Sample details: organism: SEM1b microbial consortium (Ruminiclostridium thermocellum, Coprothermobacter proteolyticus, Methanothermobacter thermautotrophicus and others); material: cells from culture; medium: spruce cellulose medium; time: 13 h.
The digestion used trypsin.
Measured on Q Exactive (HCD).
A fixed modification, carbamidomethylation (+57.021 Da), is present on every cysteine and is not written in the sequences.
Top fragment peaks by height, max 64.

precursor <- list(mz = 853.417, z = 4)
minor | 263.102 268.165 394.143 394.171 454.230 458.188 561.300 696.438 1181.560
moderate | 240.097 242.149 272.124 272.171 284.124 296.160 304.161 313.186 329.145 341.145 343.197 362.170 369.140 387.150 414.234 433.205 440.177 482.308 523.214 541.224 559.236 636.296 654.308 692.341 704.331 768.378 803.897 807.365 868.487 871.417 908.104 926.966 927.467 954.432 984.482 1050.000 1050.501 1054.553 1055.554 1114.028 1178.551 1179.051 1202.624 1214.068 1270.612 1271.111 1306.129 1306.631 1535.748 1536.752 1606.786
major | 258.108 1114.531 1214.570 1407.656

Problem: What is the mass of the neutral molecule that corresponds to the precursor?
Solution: With 1.00728 as the proton mass, (m/z − 1.00728) × 4 = 3409.639 Da.

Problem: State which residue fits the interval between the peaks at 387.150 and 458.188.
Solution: They sit 71.038 apart, and that matches alanine (A) (residue mass 71.037).

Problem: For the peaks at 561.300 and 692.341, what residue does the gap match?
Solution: Gap: 131.041 | Match: methionine (M) | Residue mass: 131.040

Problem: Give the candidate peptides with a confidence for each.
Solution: EGAEATIQALAEGAMDFVAKPENIFDMKEER
Assignment confidence: 0.90

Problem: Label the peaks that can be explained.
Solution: 240.10: b3-18; 242.15: int IQ; 258.11: b3; 263.10: int DF; 272.12: int AEA; 304.16: y2; 313.19: int IQA; 329.15: int GAEA; 341.15: int PEN; 343.20: int TIQ; 362.17: int DFV; 369.14: b4-18; 387.15: b4; 394.14: int MDF; 414.23: int ATIQ; 433.21: y3; 440.18: b5-18; 454.23: int PENI; 458.19: b5; 541.22: b6-18; 559.24: b6; 561.30: y4; 654.31: b7-18; 692.34: y5; 704.33: y11^2; 768.38: y12^2; 803.90: y13^2; 807.37: y6; 871.42: b9; 926.97: y15^2; 927.47: y15^2+i; 954.43: y7; 1050.00: y17^2; 1050.50: y8-17; 1114.03: y19^2; 1114.53: y19^2+i; 1178.55: y20^2; 1179.05: y20^2+i; 1181.56: y9; 1214.07: y21^2; 1214.57: y21^2+i; 1270.61: y22^2; 1271.11: y22^2+i; 1306.13: y23^2; 1306.63: y23^2+i; 1407.66: y11; 1535.75: y12; 1536.75: y12+i; 1606.79: y13

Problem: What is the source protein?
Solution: Protein-glutamate methylesterase/protein-glutamine glutaminase (cheB, A3DCP8, Acetivibrio thermocellus), residues 93 to 123.

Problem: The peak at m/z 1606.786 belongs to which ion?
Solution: mz=1606.786; ion=y13; description=the last 13 residues (AKPENIFDMKEER), charge 1+

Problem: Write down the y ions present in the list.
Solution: y2, y3, y4, y5, y6, y7, y9, y11, y12, y13, y15, y17, y19, y20, y21, y22 and y23.